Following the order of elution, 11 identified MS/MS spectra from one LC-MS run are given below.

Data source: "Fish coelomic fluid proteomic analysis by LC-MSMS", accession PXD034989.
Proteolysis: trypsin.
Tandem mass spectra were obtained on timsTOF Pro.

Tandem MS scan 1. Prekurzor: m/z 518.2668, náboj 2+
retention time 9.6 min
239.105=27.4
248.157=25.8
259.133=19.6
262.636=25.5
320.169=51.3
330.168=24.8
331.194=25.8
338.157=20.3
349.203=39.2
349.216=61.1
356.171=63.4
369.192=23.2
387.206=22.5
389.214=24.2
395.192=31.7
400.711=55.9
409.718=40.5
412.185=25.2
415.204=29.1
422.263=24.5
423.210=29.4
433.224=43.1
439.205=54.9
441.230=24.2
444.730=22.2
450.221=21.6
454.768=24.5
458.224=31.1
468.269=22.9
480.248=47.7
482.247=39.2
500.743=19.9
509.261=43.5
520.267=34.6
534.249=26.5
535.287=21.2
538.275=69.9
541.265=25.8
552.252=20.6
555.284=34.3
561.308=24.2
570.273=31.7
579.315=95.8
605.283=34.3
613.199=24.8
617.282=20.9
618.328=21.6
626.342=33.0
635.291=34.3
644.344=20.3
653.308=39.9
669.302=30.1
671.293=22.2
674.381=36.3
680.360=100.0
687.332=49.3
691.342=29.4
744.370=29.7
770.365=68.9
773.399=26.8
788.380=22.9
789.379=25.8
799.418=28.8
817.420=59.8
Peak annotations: 248.16: y2, 331.19: y3-H2O, 338.16: b3-H2O, 349.20: y3, 356.17: b3, 439.21: b4-H2O, 444.73: y8++, 480.25: y4, 509.26: parent-H2O++, 538.28: b5-H2O, 561.31: y5-H2O, 579.32: y5, 680.36: y6, 687.33: b6, 770.37: b7-H2O, 788.38: b7, 799.42: y7-H2O, 817.42: y7
Interpretation: FAHTVMTTK (99%)
Calculated monoisotopic mass: 1034.5219 Da | Intensity explained: 39% | Precursor neutral mass: 1034.519 Da | Stretches of unproven order: T8-K9

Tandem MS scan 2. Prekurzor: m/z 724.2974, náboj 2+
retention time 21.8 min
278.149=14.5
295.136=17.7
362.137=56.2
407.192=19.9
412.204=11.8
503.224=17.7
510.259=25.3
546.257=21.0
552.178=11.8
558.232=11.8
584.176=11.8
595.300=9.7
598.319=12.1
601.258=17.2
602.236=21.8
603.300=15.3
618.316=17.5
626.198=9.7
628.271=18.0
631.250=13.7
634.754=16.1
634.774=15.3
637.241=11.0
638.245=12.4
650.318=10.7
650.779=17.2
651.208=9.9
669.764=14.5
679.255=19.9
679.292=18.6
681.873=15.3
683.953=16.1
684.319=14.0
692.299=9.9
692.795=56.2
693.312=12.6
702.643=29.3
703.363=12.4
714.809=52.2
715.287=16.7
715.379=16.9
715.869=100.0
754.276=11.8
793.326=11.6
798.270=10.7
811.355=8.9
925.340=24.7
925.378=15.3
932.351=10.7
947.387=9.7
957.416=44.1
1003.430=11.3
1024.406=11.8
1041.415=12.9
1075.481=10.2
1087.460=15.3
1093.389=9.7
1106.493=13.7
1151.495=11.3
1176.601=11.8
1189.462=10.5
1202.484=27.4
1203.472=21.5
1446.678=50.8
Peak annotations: 278.15: y2, 362.14: b3, 407.19: y3, 552.18: internal-DEFC[+57.0215], 601.26: y9++, 638.25: b5, 650.32: y5, 650.78: y10++, 692.30: parent-CH4SO++, 715.29: parent-H2O++, 793.33: y6-NH3, 798.27: b6, 957.42: y7, 1041.42: b8
Interpretation: M[+15.9949]VDEFC[+57.0215]KDEMK (99%)
Calculated monoisotopic mass: 1446.5829 Da | Intensity explained: 22% | Precursor neutral mass: 1446.580 Da | Stretches of unproven order: K7-D8, M10-K11

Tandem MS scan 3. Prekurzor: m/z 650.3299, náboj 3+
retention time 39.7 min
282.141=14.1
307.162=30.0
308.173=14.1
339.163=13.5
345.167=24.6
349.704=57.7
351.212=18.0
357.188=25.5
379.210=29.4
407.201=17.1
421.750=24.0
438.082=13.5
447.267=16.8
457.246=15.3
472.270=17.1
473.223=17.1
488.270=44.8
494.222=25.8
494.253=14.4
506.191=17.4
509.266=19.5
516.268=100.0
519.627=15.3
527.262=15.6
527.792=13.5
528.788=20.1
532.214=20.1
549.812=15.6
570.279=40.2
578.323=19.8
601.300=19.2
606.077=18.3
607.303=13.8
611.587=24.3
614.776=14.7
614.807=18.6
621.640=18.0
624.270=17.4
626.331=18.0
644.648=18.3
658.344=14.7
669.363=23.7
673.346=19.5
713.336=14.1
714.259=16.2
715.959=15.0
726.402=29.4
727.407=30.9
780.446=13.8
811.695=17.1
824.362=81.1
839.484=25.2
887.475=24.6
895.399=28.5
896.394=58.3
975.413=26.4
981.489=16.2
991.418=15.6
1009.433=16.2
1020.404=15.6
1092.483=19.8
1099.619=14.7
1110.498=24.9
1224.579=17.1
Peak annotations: 307.16: b6++, 308.17: internal-AHV, 351.21: a4, 379.21: b4, 447.27: internal-VHPI, 488.27: a5, 494.22: y4, 516.27: b5, 527.79: b10++, 607.30: y5, 644.65: parent-NH3+++, 726.40: b7, 824.36: y7, 839.48: b8, 895.40: y8, 991.42: y9-H2O, 1009.43: y9, 1092.48: y10-H2O, 1110.50: y10
Interpretation: AAHVHPIITNAGC[+57.0215]LMESK (99%)
Calculated monoisotopic mass: 1947.9659 Da | Intensity explained: 38% | Precursor neutral mass: 1947.968 Da | Stretches of unproven order: A1-V4, G12-C13, M15-K18

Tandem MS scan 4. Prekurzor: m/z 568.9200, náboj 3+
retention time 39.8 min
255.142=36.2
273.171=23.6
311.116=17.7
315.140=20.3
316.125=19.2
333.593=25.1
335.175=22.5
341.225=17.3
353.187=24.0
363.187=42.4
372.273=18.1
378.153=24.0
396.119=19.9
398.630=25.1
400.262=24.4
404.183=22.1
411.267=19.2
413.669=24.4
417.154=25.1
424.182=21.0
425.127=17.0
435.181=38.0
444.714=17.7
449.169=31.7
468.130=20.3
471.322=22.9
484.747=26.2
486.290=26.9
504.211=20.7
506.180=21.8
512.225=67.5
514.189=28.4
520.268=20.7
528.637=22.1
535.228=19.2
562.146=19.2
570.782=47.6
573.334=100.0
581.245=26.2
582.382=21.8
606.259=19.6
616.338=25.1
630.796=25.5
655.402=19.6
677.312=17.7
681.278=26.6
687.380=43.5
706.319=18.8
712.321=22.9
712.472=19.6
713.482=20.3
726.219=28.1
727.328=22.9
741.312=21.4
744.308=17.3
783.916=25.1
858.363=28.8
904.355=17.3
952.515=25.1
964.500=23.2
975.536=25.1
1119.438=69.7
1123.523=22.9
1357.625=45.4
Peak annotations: 255.14: y2-NH3, 573.33: y5, 630.80: y10++, 687.38: y6, 1123.52: y9, 1357.63: y11
Interpretation: SMEPHC[+57.0215]FENSLTPR (90%)
Calculated monoisotopic mass: 1703.7396 Da | Intensity explained: 16% | Precursor neutral mass: 1703.738 Da | Stretches of unproven order: S1-E3, C6-E8, S10-R14

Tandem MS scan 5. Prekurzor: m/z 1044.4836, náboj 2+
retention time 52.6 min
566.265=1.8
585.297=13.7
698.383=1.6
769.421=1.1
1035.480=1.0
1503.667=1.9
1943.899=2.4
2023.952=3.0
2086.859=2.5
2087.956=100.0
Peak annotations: 566.27: b6, 585.30: y5, 698.38: y6, 769.42: y7, 1035.48: parent-H2O++, 1503.67: b14, 1943.90: y17, 2087.96: parent
Interpretation: SGHGQVAFM[+15.9949]C[+57.0215]LDAIPPSER (90%)
Calculated monoisotopic mass: 2086.9564 Da | Intensity explained: 96% | Precursor neutral mass: 2086.953 Da | Stretches of unproven order: S1-G2, H3-V6, A7-D12, P15-R19

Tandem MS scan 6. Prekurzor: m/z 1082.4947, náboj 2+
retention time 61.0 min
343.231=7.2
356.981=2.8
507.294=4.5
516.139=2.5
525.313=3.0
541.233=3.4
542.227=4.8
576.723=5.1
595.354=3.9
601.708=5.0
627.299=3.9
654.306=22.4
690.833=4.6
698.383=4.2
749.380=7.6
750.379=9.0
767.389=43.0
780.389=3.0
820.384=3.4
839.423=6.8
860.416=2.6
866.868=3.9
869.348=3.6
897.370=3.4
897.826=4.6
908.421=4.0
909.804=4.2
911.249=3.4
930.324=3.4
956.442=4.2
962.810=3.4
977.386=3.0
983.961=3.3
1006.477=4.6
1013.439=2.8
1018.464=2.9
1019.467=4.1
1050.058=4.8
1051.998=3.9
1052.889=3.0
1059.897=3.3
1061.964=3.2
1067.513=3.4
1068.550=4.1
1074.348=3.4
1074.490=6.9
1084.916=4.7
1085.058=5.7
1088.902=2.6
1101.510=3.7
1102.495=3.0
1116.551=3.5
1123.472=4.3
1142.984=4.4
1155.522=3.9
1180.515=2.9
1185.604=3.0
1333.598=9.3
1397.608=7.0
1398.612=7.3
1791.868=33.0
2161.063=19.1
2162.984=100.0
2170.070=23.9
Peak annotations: 343.23: y3, 541.23: b6, 654.31: b7, 749.38: y6, 767.39: b8, 860.42: y7-NH3, 1006.48: y8, 1333.60: y11-CH4SO, 1397.61: y11, 1398.61: b13-NH3, 1791.87: y15
Interpretation: DGEAPALIPM[+15.9949]M[+15.9949]EQENYPVK (90%)
Calculated monoisotopic mass: 2162.9864 Da | Intensity explained: 30% | Precursor neutral mass: 2162.975 Da | Stretches of unproven order: D1-A4, P5-A6, P9-M11, E12-Q13, E14-Y16, P17-K19

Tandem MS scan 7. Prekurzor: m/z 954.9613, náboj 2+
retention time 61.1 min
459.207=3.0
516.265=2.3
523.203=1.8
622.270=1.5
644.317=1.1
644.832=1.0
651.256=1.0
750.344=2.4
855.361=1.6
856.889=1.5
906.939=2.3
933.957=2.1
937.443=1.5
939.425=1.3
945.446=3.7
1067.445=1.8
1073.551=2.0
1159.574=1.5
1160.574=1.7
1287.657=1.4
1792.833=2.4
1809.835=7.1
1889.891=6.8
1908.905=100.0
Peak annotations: 459.21: b4, 516.27: y4, 622.27: b5, 644.32: y11++, 856.89: y14++, 1067.45: b9, 1159.57: y10, 1160.57: y10 isotope, 1287.66: y11, 1792.83: y15-NH3, 1809.84: y15, 1908.91: parent
Interpretation: VPMMYQSTEVNIGHFR (90%)
Calculated monoisotopic mass: 1907.9022 Da | Intensity explained: 82% | Precursor neutral mass: 1907.908 Da | Stretches of unproven order: S7-E9, V10-I12, G13-R16

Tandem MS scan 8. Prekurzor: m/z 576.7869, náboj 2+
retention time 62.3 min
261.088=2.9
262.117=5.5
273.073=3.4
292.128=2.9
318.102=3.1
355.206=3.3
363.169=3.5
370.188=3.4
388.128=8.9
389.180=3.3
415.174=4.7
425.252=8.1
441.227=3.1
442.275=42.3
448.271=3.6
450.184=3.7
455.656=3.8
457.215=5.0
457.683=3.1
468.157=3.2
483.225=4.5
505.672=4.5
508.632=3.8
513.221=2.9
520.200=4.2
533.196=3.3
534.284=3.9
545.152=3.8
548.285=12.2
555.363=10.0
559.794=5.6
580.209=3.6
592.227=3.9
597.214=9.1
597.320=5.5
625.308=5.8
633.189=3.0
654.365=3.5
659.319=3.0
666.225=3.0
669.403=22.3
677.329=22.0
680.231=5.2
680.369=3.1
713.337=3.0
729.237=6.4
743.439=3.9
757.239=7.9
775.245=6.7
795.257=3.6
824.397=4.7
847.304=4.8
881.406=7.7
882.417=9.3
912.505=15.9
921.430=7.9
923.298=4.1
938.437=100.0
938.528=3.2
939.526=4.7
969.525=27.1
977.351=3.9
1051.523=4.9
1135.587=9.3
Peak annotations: 262.12: internal-GGF, 548.29: y4, 659.32: y5-H2O, 677.33: y5, 824.40: y6, 938.44: y8, 1051.52: y9
Interpretation: TLGGFEMELR (99%)
Calculated monoisotopic mass: 1151.5645 Da | Intensity explained: 30% | Precursor neutral mass: 1151.559 Da | Stretches of unproven order: M7-R10

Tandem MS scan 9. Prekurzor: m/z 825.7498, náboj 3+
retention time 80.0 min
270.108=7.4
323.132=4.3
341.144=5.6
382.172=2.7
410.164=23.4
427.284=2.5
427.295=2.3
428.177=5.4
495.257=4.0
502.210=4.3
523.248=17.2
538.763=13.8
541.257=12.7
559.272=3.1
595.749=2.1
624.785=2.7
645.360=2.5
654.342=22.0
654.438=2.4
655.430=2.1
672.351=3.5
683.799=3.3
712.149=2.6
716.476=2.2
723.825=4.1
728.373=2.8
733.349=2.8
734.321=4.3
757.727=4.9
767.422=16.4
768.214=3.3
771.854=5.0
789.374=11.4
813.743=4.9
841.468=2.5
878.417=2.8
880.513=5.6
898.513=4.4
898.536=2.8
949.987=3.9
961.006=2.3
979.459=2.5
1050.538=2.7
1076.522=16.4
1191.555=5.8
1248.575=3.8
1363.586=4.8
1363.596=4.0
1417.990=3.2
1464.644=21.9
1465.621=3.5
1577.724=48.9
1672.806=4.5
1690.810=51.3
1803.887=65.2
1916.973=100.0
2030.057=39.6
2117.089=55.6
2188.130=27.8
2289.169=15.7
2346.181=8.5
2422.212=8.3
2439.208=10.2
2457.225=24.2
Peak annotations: 270.11: b3-H2O, 341.14: b4-H2O, 428.18: b5-H2O, 538.76: y10++, 541.26: b6-H2O, 559.27: b6, 624.79: y12++, 654.34: b7-H2O, 672.35: b7, 723.83: y14-H2O++, 767.42: b8-H2O, 789.37: y15++, 878.42: y8, 880.51: b9-H2O, 898.51: b9, 949.99: y18-H2O++, 979.46: y9, 1050.54: y20-NH3++, 1076.52: y10, 1191.56: y11, 1248.58: y12, 1363.60: y13, 1464.64: y14, 1577.72: y15, 1672.81: y16-H2O, 1690.81: y16, 1803.89: y17, 1916.97: y18, 2030.06: y19, 2117.09: y20, 2188.13: y21, 2289.17: y22, 2346.18: y23
Interpretation: EGTASILILLTDGDPTSGETNKDK (99%)
Calculated monoisotopic mass: 2474.2388 Da | Intensity explained: 78% | Precursor neutral mass: 2474.228 Da | Stretches of unproven order: S17-K24

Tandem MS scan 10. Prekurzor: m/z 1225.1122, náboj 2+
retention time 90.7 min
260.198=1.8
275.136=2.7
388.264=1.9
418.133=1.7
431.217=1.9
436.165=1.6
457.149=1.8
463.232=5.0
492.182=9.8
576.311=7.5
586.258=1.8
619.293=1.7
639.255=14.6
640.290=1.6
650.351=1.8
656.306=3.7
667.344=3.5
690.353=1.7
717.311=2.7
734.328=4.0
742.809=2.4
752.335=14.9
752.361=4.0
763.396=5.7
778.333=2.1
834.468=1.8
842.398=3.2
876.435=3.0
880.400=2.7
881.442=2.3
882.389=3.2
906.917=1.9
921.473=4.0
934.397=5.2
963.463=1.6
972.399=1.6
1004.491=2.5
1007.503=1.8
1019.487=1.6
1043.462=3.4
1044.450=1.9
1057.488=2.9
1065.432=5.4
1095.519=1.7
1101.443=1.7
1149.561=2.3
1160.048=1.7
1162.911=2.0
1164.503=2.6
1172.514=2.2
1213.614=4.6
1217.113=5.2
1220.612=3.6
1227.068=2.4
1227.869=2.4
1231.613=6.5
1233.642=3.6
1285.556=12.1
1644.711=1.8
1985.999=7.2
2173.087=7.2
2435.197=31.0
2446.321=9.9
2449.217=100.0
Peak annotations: 260.20: y2, 463.23: b3, 576.31: b4, 690.35: b5, 763.40: y6, 876.44: b6, 921.47: y8, 1004.49: b7, 1213.61: b9-H2O, 1231.61: b9, 2173.09: y18, 2449.22: parent
Interpretation: YIWINWQNIPEASANNFQIK (90%)
Calculated monoisotopic mass: 2448.2226 Da | Intensity explained: 41% | Precursor neutral mass: 2448.210 Da | Stretches of unproven order: Y1-I2, N8-I9, P10-A12, S13-A14, N15-Q18, I19-K20
Likely interfering peptide: ITC[+57.0215]LGMEEMVNQYQLFGC[+57.0215]QQ, 2+, precursor 1225.03. Ions: 275.14: y2, 492.18: y4, 639.26: y5, 752.34: y6, 934.40: b8, 1065.43: b9, 1164.50: b10, 1285.56: y10, 1644.71: y13

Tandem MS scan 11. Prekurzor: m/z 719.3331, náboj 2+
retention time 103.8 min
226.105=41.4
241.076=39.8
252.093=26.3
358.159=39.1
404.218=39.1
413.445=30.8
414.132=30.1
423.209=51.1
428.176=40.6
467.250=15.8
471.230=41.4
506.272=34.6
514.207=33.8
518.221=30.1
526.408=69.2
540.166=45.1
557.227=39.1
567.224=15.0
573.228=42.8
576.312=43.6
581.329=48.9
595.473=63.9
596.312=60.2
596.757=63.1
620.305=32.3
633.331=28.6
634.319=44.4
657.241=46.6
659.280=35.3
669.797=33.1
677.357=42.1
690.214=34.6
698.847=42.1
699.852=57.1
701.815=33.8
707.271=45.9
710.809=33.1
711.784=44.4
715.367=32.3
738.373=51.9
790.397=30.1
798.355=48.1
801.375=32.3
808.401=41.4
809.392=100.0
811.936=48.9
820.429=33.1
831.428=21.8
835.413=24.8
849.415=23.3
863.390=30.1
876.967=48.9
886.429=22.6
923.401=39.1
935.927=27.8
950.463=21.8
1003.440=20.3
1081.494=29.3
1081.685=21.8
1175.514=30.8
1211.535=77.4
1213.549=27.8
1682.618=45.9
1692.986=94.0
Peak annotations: 404.22: y4, 576.31: y6, 596.76: y12-H2O++, 669.80: y13++, 677.36: y7, 710.81: parent-NH3++, 790.40: y8-H2O, 808.40: y8, 1081.49: y11
Interpretation: VQEDGTMTATATGR (90%)
Calculated monoisotopic mass: 1436.6566 Da | Intensity explained: 14% | Precursor neutral mass: 1436.652 Da | Stretches of unproven order: Q2-E3, D4-T6, A9-T10, A11-R14